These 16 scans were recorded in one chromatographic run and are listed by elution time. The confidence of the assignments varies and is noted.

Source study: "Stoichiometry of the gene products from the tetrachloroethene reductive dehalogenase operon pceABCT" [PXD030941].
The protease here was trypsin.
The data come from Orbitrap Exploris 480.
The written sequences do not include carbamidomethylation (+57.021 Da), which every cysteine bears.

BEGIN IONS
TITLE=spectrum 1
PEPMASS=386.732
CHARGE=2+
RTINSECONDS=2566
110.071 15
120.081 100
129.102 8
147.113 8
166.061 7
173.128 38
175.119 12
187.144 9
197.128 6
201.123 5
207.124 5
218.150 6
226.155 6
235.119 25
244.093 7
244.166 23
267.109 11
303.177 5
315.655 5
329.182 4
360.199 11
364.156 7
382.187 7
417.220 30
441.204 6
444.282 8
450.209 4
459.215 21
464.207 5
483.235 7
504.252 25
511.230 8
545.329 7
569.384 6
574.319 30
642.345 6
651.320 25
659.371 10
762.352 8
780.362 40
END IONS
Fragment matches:
147.113: y1
244.166: y2
444.282: y4
545.329: y5
659.371: y6
329.182: b3
129.102: y1-H2O
226.155: y2-H2O
642.345: y6-NH3
Best match: LNTSIPK (prob. 0.90)
Calculated monoisotopic mass: 771.4491 Da

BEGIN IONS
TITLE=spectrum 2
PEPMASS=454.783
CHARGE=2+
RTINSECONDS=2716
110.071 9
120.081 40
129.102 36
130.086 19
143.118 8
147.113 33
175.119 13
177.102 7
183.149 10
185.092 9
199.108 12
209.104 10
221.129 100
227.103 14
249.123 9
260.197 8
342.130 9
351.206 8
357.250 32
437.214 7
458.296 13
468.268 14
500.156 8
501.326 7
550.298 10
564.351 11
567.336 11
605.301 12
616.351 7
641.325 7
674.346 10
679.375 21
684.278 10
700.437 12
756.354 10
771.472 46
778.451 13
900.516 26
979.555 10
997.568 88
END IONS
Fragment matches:
147.113: y1
260.197: y2
209.104: b2
437.214: b4
550.298: b5
129.102: y1-H2O
130.086: y1-NH3
110.071: H immonium
Best match: AHEVIVLK (prob. 0.90)
Calculated monoisotopic mass: 907.5491 Da
Likely interfering peptide: TFDPEANKTPIK/3 at m/z 454.24, with b2 249.123, y3 357.250, y4 458.296, y6 700.437, y7 771.472, y8 900.516, y9 997.568

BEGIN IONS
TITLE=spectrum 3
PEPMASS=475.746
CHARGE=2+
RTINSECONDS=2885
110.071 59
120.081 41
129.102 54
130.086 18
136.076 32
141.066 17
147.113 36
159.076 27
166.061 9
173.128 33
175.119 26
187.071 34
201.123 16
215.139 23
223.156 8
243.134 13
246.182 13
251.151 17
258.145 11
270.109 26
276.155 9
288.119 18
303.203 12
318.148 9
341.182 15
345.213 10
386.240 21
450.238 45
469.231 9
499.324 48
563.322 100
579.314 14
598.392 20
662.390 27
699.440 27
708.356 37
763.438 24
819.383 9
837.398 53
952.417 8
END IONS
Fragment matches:
147.113: y1
246.182: y2
303.203: y3
579.314: y5
708.356: y6
837.398: y7
243.134: b2
129.102: y1-H2O
130.086: y1-NH3
819.383: y7-H2O
215.139: a2
120.081: F immonium
Best match: IEEFEGVK (prob. 0.99)
Calculated monoisotopic mass: 949.4757 Da

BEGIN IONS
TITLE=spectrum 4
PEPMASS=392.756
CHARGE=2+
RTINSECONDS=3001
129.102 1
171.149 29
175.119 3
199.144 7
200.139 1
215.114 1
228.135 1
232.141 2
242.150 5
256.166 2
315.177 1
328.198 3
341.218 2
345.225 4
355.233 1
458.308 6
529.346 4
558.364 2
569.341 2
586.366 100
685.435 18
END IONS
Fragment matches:
175.119: y1
232.141: y2
345.225: y3
458.308: y4
529.346: y5
586.366: y6
685.435: y7
199.144: b2
256.166: b3
215.114: y2-NH3
328.198: y3-NH3
569.341: y6-NH3
171.149: a2
228.135: internal VGA
242.150: internal GAL
341.218: internal VGAL
355.233: internal GALI
Best match: VVGALIGR (prob. 0.99)
Calculated monoisotopic mass: 783.4967 Da

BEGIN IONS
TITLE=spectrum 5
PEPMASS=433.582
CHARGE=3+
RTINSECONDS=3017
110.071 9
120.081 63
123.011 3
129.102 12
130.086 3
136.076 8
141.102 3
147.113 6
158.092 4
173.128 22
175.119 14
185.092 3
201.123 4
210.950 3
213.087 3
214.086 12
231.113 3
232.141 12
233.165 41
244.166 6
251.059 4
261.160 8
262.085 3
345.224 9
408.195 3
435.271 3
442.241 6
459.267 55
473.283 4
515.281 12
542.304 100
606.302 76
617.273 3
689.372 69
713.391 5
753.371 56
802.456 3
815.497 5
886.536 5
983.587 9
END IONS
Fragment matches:
147.113: y1
815.497: y7
886.536: y8
983.587: y9
201.123: b2
129.102: y1-H2O
130.086: y1-NH3
173.128: a2
Best match: SIDPAAQDLIKK (prob. 0.90)
Calculated monoisotopic mass: 1297.7242 Da

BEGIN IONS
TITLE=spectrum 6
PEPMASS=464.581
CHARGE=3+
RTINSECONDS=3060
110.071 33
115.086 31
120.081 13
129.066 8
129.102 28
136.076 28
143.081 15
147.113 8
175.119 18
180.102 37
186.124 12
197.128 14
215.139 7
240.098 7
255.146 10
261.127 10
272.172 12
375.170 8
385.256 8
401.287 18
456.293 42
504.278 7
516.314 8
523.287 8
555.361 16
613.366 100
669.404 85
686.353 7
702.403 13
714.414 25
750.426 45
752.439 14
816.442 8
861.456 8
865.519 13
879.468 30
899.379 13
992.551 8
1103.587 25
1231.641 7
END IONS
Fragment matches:
175.119: y1
401.287: y3
516.314: y4
613.366: y5
750.426: y6
879.468: y7
992.551: y8
143.081: b2
861.456: y7-H2O
1103.587: y9-NH3
1231.641: y10-H2O
115.086: a2
110.071: H immonium
Best match: AAEQLEHPDILR (prob. 0.99)
Calculated monoisotopic mass: 1390.7205 Da
Likely interfering peptide: LM(ox)NVALPR/2 at m/z 465.27, with b2 261.127, y2 272.172, b3 375.170, y3 385.256, y4 456.293, y5 555.361, y6 669.404, y7 816.442

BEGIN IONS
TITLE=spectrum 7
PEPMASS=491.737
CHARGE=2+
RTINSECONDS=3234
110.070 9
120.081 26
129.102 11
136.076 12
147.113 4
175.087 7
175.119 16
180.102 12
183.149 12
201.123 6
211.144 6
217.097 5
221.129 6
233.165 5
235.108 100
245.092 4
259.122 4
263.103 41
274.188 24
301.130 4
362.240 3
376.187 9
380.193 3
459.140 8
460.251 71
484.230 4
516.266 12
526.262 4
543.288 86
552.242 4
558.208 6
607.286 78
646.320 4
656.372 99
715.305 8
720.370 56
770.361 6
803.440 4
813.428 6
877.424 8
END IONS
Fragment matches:
175.119: y1
274.188: y2
460.251: y4
607.286: y5
720.370: y6
263.103: b2
376.187: b3
543.288: y5-CH4SO
656.372: y6-CH4SO
803.440: y7-CH4SO
245.092: b2-H2O
235.108: a2
120.081: F immonium
Best match: DFLM(ox)GEVR (prob. 0.98)
Calculated monoisotopic mass: 981.4590 Da

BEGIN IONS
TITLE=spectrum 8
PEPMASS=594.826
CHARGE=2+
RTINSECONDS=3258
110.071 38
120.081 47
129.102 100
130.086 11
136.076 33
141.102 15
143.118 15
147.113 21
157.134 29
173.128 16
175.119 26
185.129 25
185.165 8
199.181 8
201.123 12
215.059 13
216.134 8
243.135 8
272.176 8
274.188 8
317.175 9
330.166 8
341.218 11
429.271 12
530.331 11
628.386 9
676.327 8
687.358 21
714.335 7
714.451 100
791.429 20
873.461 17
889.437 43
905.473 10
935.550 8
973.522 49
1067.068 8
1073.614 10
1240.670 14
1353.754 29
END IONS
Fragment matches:
147.113: y1
973.522: y8
216.134: b2
129.102: y1-H2O
130.086: y1-NH3
Best match: SKDEIENLLK (prob. 0.60) or something else (prob. 0.40)

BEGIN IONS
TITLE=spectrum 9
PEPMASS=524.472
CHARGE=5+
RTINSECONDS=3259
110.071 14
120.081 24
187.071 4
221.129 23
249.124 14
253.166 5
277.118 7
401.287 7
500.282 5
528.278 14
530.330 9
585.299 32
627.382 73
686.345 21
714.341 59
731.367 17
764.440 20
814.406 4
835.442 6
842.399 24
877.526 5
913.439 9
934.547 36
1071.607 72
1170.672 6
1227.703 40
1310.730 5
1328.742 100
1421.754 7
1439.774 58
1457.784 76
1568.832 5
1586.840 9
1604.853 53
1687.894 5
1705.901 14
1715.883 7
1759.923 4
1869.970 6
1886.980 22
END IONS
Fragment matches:
401.287: y3
530.330: y4
627.382: y5
764.440: y6
877.526: y7
934.547: y8
1071.607: y9
1170.672: y10
1227.703: y11
1328.742: y12
1457.784: y13
1604.853: y14
1705.901: y15
528.278: b4
585.299: b5
714.341: b6
842.399: b7
913.439: b8
1310.730: y12-H2O
1439.774: y13-H2O
1586.840: y14-H2O
1687.894: y15-H2O
1759.923: y16-NH3
1886.980: y17-H2O
253.166: b2-NH3
500.282: a4
686.345: a6
814.406: a7
187.071: internal EG
221.129: internal TF-CO
249.124: internal TF
277.118: internal FE
110.071: H immonium
120.081: F immonium
Best match: IREEGEQATFETGVHGLHPEIIR (prob. 0.99)
Calculated monoisotopic mass: 2617.3249 Da

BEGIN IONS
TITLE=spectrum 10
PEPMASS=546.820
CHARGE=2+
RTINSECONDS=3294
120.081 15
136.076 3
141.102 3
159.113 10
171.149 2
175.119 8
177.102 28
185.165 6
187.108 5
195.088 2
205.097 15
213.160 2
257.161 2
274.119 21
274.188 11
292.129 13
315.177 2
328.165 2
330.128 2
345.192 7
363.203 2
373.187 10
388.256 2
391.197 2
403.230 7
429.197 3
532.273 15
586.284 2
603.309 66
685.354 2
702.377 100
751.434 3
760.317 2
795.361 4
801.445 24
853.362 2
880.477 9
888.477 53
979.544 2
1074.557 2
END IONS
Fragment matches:
388.256: y4
751.434: y7
880.477: y8
979.544: y9
213.160: b2
185.165: a2
136.076: Y immonium
Best match: IVEYTVGALK (prob. 0.90)
Calculated monoisotopic mass: 1091.6227 Da

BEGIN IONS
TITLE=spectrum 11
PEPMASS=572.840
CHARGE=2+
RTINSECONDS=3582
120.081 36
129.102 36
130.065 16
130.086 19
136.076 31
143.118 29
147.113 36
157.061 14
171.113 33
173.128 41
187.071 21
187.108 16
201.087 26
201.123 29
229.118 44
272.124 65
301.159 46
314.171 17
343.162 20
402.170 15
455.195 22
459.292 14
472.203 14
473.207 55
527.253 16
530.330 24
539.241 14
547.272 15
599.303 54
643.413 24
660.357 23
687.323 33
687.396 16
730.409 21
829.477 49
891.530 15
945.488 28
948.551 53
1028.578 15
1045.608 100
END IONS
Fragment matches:
147.113: y1
891.530: y8
948.551: y9
1045.608: y10
129.102: y1-H2O
130.086: y1-NH3
1028.578: y10-NH3
120.081: F immonium
Best match: VPGNFTVIAVK (prob. 0.90)
Calculated monoisotopic mass: 1143.6652 Da

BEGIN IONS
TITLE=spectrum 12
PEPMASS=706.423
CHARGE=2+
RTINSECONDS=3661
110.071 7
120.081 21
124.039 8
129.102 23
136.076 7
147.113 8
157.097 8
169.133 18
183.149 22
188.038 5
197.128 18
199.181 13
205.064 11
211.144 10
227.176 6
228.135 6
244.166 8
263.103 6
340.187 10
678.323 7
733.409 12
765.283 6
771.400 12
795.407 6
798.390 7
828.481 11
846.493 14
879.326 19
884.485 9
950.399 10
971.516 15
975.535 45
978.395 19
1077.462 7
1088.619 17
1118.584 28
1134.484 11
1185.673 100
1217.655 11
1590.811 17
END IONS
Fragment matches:
147.113: y1
733.409: y6
846.493: y7
975.535: y8
1088.619: y9
1185.673: y10
227.176: b2
129.102: y1-H2O
828.481: y7-H2O
199.181: a2
340.187: internal PIE
Best match: ILPIEISEELKK (prob. 0.99)
Calculated monoisotopic mass: 1410.8334 Da
Likely interfering peptide: VPVFSLGQENPVK/2 at m/z 707.39, with b2 197.128, y7 771.400, y8 884.485, y9 971.516, y10 1118.584, y11 1217.655

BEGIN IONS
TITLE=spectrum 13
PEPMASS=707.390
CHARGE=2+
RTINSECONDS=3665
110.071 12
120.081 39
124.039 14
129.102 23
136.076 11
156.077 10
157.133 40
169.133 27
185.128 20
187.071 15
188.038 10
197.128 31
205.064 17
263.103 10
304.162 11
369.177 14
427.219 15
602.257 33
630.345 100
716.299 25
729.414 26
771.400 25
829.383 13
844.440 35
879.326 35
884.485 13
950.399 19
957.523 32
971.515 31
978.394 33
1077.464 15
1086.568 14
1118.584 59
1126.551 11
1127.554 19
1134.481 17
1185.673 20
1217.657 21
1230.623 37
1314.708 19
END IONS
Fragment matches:
771.400: y7
884.485: y8
971.515: y9
1118.584: y10
1217.657: y11
1314.708: y12
197.128: b2
129.102: y1-H2O
169.133: a2
120.081: F immonium
Best match: VPVFSLGQENPVK (prob. 0.99)
Calculated monoisotopic mass: 1412.7664 Da

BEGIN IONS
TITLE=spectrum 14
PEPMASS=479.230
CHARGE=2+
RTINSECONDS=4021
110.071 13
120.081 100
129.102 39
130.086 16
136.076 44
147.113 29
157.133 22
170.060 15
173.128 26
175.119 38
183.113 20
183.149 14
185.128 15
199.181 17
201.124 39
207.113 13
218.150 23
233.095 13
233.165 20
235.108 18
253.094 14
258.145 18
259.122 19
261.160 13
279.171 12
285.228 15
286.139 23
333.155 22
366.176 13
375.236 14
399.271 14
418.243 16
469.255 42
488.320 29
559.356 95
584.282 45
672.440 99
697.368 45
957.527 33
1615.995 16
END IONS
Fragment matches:
175.119: y1
469.255: y3
584.282: y4
697.368: y5
233.095: a2
120.081: F immonium
Best match: EMLDFFR (prob. 0.98)
Calculated monoisotopic mass: 956.4426 Da

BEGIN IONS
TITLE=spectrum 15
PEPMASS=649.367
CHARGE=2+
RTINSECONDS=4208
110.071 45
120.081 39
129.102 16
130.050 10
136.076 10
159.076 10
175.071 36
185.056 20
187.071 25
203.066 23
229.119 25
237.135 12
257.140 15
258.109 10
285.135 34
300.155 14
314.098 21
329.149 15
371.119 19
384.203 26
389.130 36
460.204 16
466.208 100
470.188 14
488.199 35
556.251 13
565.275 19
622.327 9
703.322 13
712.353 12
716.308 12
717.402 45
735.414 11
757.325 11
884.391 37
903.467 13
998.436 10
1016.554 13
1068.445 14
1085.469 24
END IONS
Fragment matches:
717.402: y6
903.467: y8
1016.554: y9
120.081: F immonium
Best match: APLLADPLANFR (prob. 0.90)
Calculated monoisotopic mass: 1296.7190 Da

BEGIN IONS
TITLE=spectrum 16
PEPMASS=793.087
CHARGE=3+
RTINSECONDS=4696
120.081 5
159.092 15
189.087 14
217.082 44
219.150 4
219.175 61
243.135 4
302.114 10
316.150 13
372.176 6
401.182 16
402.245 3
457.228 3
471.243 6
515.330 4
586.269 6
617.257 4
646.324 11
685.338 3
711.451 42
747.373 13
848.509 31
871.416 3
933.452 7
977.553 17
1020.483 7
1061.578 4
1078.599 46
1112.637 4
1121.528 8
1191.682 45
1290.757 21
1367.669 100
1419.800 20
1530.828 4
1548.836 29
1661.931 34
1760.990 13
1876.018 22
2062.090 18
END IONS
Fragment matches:
402.245: y3
515.330: y4
711.451: y6
848.509: y7
977.553: y8
1078.599: y9
1191.682: y10
1290.757: y11
1419.800: y12
1548.836: y13
1661.931: y14
1760.990: y15
1876.018: y16
2062.090: y17
217.082: b2
316.150: b3
617.257: b5
1061.578: y9-NH3
1530.828: y13-H2O
189.087: a2
243.135: internal LE
302.114: internal WD
372.176: internal LEE
401.182: internal VWD
457.228: internal DVLE
471.243: internal VLEE
159.092: W immonium
Best match: SEVWDVLEEVITEHPVLLNR (prob. 0.99)
Calculated monoisotopic mass: 2376.2325 Da